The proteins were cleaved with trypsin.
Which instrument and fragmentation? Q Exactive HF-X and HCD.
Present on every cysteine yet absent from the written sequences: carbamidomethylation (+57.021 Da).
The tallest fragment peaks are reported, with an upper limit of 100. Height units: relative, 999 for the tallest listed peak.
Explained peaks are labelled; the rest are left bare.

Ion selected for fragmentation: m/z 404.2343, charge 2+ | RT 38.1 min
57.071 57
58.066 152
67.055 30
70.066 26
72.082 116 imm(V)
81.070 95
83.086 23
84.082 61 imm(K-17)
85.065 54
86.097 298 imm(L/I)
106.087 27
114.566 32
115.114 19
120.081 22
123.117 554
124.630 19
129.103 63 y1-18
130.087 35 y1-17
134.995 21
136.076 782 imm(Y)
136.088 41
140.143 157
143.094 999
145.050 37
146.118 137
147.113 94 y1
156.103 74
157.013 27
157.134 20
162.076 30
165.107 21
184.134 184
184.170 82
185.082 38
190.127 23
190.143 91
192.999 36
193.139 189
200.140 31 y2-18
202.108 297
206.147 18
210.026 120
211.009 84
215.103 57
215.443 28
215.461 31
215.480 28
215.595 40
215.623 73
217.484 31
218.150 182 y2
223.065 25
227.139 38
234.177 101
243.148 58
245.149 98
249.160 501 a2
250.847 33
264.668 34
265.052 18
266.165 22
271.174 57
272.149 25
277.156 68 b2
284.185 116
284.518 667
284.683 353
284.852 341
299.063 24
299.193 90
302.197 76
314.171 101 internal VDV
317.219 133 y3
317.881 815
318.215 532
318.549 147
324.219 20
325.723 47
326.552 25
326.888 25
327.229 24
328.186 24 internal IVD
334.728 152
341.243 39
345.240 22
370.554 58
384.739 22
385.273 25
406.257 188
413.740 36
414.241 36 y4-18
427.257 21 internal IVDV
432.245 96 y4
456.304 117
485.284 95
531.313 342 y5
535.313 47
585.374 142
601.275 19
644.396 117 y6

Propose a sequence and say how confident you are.
YIVDVAK (prob. 0.99)

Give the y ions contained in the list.
y1, y2, y3, y4, y5 and y6.

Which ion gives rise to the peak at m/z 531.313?
The signal at m/z 531.313 is annotated y5: the last 5 residues (VDVAK), charge 1+.

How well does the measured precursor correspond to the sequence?
Computed m/z 404.2342, giving +0.3 ppm error.

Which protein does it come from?
26S proteasome regulatory subunit 8 homolog (RPT6, Q01939), residues 94 to 100.